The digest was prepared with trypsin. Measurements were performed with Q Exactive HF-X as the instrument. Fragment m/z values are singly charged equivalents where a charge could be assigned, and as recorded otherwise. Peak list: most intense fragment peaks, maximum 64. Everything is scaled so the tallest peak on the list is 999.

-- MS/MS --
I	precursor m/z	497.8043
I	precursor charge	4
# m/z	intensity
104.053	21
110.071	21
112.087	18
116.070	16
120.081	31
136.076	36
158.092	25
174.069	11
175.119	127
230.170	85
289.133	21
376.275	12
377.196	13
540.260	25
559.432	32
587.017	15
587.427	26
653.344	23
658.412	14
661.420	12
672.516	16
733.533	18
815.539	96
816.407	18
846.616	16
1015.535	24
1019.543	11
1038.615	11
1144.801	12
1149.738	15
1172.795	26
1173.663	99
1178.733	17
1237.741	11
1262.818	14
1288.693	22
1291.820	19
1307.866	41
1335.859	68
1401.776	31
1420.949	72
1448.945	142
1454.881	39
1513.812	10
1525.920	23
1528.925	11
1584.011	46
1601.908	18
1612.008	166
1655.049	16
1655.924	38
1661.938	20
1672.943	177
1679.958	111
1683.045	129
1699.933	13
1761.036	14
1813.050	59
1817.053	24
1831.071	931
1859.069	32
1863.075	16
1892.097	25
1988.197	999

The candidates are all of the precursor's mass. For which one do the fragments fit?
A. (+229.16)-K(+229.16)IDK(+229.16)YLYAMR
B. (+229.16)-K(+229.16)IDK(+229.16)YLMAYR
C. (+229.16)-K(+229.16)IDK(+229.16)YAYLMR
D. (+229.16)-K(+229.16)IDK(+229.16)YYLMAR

Candidate A.

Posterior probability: 99%
Identified fragments:
| m/z | ion |
|---|---|
| 175.119 | y1 |
| 377.196 | y3 |
| 540.260 | y4 |
| 653.344 | y5 |
| 816.407 | y6 |
| 1173.663 | y7 |
| 1288.693 | y8 |
| 1401.776 | y9 |
| 587.427 | b1 |
| 815.539 | b3 |
| 1172.795 | b4 |
| 1335.859 | b5 |
| 1448.945 | b6 |
| 1612.008 | b7 |
| 1683.045 | b8 |
| 158.092 | y1-NH3 |
| 289.133 | y2-NH3 |
| 559.432 | a1 |
| 672.516 | a2 |
| 1144.801 | a4 |
| 1307.866 | a5 |
| 1420.949 | a6 |
| 1584.011 | a7 |
| 1655.049 | a8 |
| 1988.197 | parent |
| 104.053 | M immonium |
| 112.087 | R-NH3 immonium |
| 136.076 | Y immonium |
| 230.170 | whole tag |